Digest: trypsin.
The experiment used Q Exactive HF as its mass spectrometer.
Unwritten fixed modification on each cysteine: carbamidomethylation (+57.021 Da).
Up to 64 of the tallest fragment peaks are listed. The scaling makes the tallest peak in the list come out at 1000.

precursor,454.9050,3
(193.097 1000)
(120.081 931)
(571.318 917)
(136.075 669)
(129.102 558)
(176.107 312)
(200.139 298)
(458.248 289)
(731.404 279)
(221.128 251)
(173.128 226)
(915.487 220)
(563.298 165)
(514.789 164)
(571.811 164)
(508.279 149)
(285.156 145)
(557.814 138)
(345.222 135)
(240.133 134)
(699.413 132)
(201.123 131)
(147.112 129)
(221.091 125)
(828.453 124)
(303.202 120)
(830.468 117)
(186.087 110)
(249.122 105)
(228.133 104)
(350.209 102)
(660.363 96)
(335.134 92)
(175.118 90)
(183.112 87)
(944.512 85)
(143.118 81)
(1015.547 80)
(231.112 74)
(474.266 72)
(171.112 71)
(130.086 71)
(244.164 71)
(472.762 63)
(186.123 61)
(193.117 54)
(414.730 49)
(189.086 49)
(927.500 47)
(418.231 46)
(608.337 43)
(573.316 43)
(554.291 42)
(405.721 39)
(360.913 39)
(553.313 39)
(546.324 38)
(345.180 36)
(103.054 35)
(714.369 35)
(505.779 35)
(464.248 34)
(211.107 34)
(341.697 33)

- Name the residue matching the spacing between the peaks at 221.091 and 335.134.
  The two peaks differ by 114.043; this matches asparagine (N), residue mass 114.043.

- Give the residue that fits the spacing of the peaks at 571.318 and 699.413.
  Observed 128.095, residue mass 128.095, matched to lysine (K).

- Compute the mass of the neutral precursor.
  1361.693 Da, from (m/z − 1.00728) × 3.

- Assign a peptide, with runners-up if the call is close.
  1. GYNLSEKPEGIR (prob. 0.99)

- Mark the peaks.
  175.118 → y1 +R
345.222 → y3 +GI
474.266 → y4 +E
571.318 → y5 +P
699.413 → y6 +K
350.209 → y6^2
828.453 → y7 +E
414.730 → y7^2
915.487 → y8 +S
458.248 → y8^2
514.789 → y9^2 +L
571.811 → y10^2 +N
221.091 → b2 +GY
335.134 → b3 +N
553.313 → y5-18
554.291 → y5-17
341.697 → y6-17^2
505.779 → y9-18^2
563.298 → y10-17^2
193.097 → a2
143.118 → GI-28 internal
171.112 → GI internal
173.128 → LS-28 internal
183.112 → LS-18 internal
200.139 → NL-28 internal
201.123 → LS internal
228.133 → NL internal
136.075 → Imm-Y

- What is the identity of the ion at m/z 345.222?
  The ion y3 gives the peak at m/z 345.222; it corresponds to the last 3 residues (GIR), charge 1+.

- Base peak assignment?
  The ion a2 accounts for m/z 193.097: the first 2 residues (GY), charge 1+, minus CO.

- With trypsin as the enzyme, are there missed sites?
  None were missed.